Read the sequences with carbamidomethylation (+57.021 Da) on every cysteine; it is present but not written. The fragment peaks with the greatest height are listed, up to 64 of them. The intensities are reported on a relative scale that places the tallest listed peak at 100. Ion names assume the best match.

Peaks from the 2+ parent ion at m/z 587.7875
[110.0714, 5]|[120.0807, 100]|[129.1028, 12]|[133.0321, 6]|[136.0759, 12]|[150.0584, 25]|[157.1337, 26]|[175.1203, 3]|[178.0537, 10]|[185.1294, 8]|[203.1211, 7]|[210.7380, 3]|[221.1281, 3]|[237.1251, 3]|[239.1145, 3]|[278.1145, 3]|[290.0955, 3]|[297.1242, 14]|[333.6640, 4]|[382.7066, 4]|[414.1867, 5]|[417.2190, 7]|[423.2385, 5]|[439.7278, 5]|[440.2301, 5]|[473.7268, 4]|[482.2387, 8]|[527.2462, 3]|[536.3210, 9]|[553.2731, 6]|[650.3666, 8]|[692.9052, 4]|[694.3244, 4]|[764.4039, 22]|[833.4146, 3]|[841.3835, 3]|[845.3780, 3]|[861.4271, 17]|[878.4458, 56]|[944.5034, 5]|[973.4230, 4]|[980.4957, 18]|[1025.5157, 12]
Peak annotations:
- y1, 150.06
- y2, 297.12
- b2, 185.13
- b4, 423.24
- b5, 536.32
- b6, 650.37
- b7, 764.40
- b7++, 382.71
- b8, 878.45
- b8++, 439.73
- b9, 1025.52
- y8-NH3, 973.42
- b8-NH3, 861.43
- a2, 157.13
- internal TH, 239.11
- immonium H, 110.07
- immonium F, 120.08
- b8++ 13C, 440.23
Leading candidate: AITHLNNNFM, probability 0.99
Modified residues: none
Chemical formula: C51H79N15O15S
Calculated mass: 1173.5601 Da
Precursor mass error: +0.3 ppm

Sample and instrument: Material from Homo sapiens was analysed. Experimental condition: strain: HEK293T; material: cell lysate immunoprecipitate; genotype: overexpression of tagged ZMYND8, ubiquitin and SPOP. The protease here was trypsin. Spectra were acquired on LTQ Orbitrap Elite. These are deconvoluted peaks, so an ion of higher charge, the precursor included, can appear at its 1+ m/z.